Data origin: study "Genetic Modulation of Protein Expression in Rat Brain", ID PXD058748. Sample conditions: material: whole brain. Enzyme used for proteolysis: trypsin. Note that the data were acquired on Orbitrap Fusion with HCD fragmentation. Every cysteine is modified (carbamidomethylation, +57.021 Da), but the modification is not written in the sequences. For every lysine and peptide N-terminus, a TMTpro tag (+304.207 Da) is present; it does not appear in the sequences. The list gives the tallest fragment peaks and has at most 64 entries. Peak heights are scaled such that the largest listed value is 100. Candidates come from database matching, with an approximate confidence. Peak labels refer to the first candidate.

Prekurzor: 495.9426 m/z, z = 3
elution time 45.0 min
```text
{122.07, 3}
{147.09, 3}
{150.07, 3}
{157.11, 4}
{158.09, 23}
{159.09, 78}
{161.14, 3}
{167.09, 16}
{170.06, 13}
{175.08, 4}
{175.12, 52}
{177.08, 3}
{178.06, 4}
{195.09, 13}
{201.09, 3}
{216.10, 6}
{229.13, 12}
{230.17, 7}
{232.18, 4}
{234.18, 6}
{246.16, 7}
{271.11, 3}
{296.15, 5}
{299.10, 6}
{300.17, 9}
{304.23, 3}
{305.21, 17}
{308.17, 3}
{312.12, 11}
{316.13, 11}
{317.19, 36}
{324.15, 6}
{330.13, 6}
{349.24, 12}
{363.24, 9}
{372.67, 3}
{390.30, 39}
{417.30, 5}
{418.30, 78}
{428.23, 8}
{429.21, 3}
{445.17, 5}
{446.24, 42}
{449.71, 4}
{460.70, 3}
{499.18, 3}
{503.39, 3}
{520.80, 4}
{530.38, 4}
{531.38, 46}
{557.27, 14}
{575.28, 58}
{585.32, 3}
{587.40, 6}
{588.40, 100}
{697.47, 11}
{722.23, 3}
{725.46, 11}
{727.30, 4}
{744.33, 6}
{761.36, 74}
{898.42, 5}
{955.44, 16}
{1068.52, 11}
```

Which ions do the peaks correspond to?
157.11  y1-H2O
158.09  y1-NH3
159.09  imm. W
167.09  internal GH-CO
175.12  y1
195.09  internal GH
201.09  internal EA
229.13  y2-NH3
246.16  y2
296.15  internal HW-CO
300.17  y3-NH3
305.21  whole tag
308.17  internal LGH
312.12  internal EEA-H2O
316.13  internal WE
317.19  y3
324.15  internal HW
330.13  internal EEA
363.24  b4^2
372.67  y6-NH3^2
390.30  a1
418.30  b1
428.23  y4-H2O
429.21  y4-NH3
445.17  internal WEE
446.24  y4
449.71  y7^2
503.39  a2
520.80  b6^2
531.38  b2
557.27  y5-H2O
575.28  y5
585.32  b7^2
588.40  b3
697.47  a4
725.46  b4
744.33  y6-NH3
761.36  y6
898.42  y7
955.44  y8
1068.52  y9

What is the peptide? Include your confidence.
{"LLGHWEEAAR": 0.99}

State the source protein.
Hsc70-interacting protein (St13, P50503), residues 193 to 202.

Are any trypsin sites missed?
None were missed.

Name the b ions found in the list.
b1, b2, b3, b4, b6 and b7.